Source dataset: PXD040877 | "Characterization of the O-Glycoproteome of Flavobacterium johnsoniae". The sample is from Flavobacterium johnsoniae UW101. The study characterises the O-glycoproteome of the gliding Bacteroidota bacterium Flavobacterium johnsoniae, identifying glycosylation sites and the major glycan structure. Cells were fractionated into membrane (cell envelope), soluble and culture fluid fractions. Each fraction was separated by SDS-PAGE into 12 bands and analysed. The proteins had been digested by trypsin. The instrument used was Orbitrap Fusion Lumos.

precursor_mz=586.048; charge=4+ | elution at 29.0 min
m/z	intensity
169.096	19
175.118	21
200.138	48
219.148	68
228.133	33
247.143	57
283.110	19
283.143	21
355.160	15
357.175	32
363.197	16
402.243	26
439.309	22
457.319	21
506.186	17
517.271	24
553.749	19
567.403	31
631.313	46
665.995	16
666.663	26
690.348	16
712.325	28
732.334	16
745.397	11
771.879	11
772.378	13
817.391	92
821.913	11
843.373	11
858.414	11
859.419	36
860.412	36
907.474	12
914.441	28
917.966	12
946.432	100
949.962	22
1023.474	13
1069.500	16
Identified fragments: y7 = 907.474 | y11^2+ = 690.348 | y12^2+ = 771.879 | y15^2+ = 914.441 | y16^2+ = 949.962 | y17^3+ = 665.995 | b2 = 247.143 | y10-17^2+ = 631.313 | y16-64^2+ = 917.966 | a2 = 219.148 | PAGE internal = 355.160 | AGEV internal = 357.175 | y12^2+ 13C = 772.378
First choice: VFVPAGEVYTEEIKNSQM(ox)RK 90%
Modified residues: oxidation on M18 | Formula: C103H165N27O33S | Calculated mass: 2340.1784 Da | Bonds covered: 7 of 19 | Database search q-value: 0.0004 | Protein's organism: Flavobacterium johnsoniae | Measured neutral mass: 2340.163 Da